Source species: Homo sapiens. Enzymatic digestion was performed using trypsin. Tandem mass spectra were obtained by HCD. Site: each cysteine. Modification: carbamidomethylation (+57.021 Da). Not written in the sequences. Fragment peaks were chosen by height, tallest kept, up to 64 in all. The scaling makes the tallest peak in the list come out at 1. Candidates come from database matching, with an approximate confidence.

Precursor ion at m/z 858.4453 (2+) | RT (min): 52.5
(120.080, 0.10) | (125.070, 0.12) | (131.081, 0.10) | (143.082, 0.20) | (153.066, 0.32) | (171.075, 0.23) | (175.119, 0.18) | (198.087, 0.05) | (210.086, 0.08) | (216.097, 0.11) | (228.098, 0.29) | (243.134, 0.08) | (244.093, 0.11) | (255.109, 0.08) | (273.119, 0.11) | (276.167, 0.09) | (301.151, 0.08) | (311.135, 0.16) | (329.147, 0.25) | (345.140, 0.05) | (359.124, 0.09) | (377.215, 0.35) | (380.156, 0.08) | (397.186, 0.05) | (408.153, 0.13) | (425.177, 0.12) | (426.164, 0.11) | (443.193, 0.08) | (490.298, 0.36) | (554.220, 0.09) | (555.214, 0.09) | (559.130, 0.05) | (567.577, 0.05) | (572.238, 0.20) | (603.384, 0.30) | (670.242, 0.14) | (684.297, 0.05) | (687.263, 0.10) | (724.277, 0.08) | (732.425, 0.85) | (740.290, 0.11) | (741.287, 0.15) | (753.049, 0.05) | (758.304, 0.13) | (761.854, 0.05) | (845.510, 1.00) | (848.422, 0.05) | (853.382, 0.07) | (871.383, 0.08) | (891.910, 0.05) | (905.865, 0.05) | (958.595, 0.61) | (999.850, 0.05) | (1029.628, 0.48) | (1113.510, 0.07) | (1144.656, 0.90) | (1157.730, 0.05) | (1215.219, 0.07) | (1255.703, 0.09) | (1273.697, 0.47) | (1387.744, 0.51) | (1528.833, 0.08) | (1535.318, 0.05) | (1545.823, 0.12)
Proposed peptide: (+42.01)-GAGTNEDALIEILTTR
How sure: 0.99
Modifications: acetylation on the N-terminus
Formula: C72H122N20O28
Precursor mass error: +1.3 ppm
Source protein: Annexin A3 (ANXA3, P12429)
Position in protein: 105-120
Organism: Homo sapiens
Measured neutral mass: 1714.876 Da
Residues the ladder does not order: G1-A2
Assigned peaks: a2 (143.082), b2-H2O (153.066), b2 (171.075), y1 (175.119), internal TN-H2O (198.087), b3-H2O (210.086), internal TN (216.097), b3 (228.098), internal IE (243.134), internal NE (244.093), internal GTN-H2O (255.109), internal GTN (273.119), y2 (276.167), a4 (301.151), b4-H2O (311.135), b4 (329.147), internal TNE (345.140), y3 (377.215), b5-H2O (425.177), b5-NH3 (426.164), b5 (443.193), y4 (490.298), b6-H2O (554.220), b6-NH3 (555.214), b6 (572.238), y5 (603.384), b7-NH3 (670.242), b7 (687.263), y6 (732.425), b8-H2O (740.290), b8 (758.304), y7 (845.510), b9-H2O (853.382), b9 (871.383), y8 (958.595), y9 (1029.628), b11 (1113.510), y10 (1144.656), y11-H2O (1255.703), y11 (1273.697), y12 (1387.744), y14 (1545.823)